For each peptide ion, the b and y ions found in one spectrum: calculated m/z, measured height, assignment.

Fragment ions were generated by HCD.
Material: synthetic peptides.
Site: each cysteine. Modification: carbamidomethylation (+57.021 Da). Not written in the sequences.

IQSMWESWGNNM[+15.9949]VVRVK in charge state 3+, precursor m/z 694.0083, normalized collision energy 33
147.113 (60.8) [y1] 242.150 (100.0) [b2] 246.181 (17.8) [y2] 329.182 (43.5) [b3] 402.282 (65.8) [y3]
501.351 (40.8) [y4] 600.419 (20.7) [y5] 653.340 (58.1) [y11++] 810.901 (55.9) [y13++] 919.937 (42.7) [y15++]
983.967 (14.9) [y16++] 1032.562 (79.4) [y9] 1218.641 (22.8) [y10] 1305.673 (20.3) [y11]

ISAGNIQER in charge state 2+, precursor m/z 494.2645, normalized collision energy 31
175.119 (10.6) [y1] 201.123 (18.4) [b2] 304.162 (6.9) [y2] 329.182 (0.7) [b4] 330.177 (0.7) [y5++]
358.688 (1.4) [y6++] 394.206 (2.0) [y7++] 432.220 (22.3) [y3] 437.723 (1.3) [y8++] 443.225 (2.1) [b5]
545.304 (13.9) [y4] 659.347 (10.1) [y5] 716.369 (44.1) [y6] 787.406 (74.6) [y7] 874.438 (100.0) [y8]

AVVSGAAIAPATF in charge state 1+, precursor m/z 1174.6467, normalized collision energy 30
171.113 (4.3) [b2] 267.134 (15.1) [y2] 270.181 (6.5) [b3] 357.213 (3.6) [b4] 414.235 (6.3) [b5]
435.224 (50.2) [y4] 485.272 (45.4) [b6] 506.261 (32.7) [y5] 556.309 (100.0) [b7] 669.393 (36.7) [b8]
740.430 (13.7) [b9]

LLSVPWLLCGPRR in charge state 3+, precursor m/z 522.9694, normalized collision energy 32
175.119 (4.1) [y1] 227.175 (12.9) [b2] 314.207 (5.2) [b3] 379.708 (0.4) [y6++] 436.250 (3.0) [y7++]
485.294 (1.2) [y4] 529.290 (4.1) [y8++] 577.816 (87.9) [y9++] 627.350 (7.1) [y10++] 645.325 (1.8) [y5]
670.866 (100.0) [y11++] 727.408 (16.9) [y12++] 758.409 (1.5) [y6] 871.493 (1.2) [y7] 1057.572 (0.4) [y8]
1154.625 (1.4) [y9]

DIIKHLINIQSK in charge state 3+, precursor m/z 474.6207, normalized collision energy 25
147.113 (2.7) [y1] 229.118 (18.0) [b2] 234.145 (6.2) [y2] 295.169 (0.6) [y5++] 304.182 (3.6) [b5++]
342.202 (2.8) [b3] 351.711 (2.4) [y6++] 360.724 (9.5) [b6++] 362.203 (6.0) [y3] 408.253 (4.3) [y7++]
417.266 (6.1) [b7++] 470.297 (0.5) [b4] 474.287 (7.4) [b8++] 475.287 (46.0) [y4] 476.782 (28.5) [y8++]
530.829 (1.3) [b9++] 540.830 (22.2) [y9++] 589.330 (73.1) [y5] 594.859 (2.0) [b10++] 597.372 (100.0) [y10++]
607.356 (13.2) [b5] 638.375 (2.0) [b11++] 653.914 (1.5) [y11++] 702.414 (20.6) [y6] 720.440 (21.5) [b6]
815.499 (8.5) [y7] 833.524 (1.7) [b7] 952.557 (8.6) [y8]

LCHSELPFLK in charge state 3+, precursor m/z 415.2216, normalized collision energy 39
147.113 (100.0) [y1] 252.663 (18.4) [y4++] 260.197 (58.5) [y2] 274.122 (4.2) [b2] 407.265 (29.8) [y3]
411.181 (28.4) [b3] 498.213 (11.2) [b4] 504.318 (57.0) [y4] 627.255 (44.3) [b5] 833.477 (4.4) [y7]

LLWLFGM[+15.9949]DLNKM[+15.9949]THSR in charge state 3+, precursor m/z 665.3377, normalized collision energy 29
175.119 (14.7) [y1] 227.175 (38.1) [b2] 399.210 (7.7) [y3] 413.255 (33.0) [b3] 526.339 (6.5) [b4]
559.275 (10.4) [y9++] 661.303 (42.1) [y11++] 734.837 (100.0) [y12++] 775.388 (8.4) [y6] 791.379 (58.8) [y13++]
877.464 (6.1) [b7] 884.419 (72.8) [y14++] 889.431 (7.4) [y7] 940.961 (10.7) [y15++] 1117.542 (7.3) [y9]

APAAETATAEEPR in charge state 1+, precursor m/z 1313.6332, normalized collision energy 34
169.097 (2.7) [b2] 175.119 (9.3) [y1] 240.134 (6.1) [b3] 272.172 (100.0) [y2] 311.171 (4.3) [b4]
401.214 (13.0) [y3] 440.214 (6.7) [b5] 530.257 (2.5) [y4] 541.262 (8.2) [b6] 601.294 (4.4) [y5]
612.299 (6.3) [b7] 702.342 (3.3) [y6] 713.346 (4.8) [b8] 773.379 (4.2) [y7] 784.384 (3.8) [b9]
874.427 (17.9) [y8] 913.426 (5.0) [b10] 1003.469 (1.4) [y9] 1042.469 (7.1) [b11] 1074.506 (2.5) [y10]
1145.543 (10.4) [y11] 1242.596 (1.3) [y12]

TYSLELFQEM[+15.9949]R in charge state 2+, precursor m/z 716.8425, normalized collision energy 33
175.119 (71.8) [y1] 265.118 (100.0) [b2] 322.154 (22.4) [y2] 352.150 (62.6) [b3] 420.208 (6.1) [y6++]
451.197 (21.9) [y3] 465.234 (14.3) [b4] 579.255 (46.2) [y4] 594.277 (14.6) [b5] 707.361 (13.3) [b6]
726.324 (93.1) [y5] 839.408 (76.0) [y6] 968.451 (66.3) [y7] 1081.535 (19.8) [y8] 1168.567 (70.4) [y9]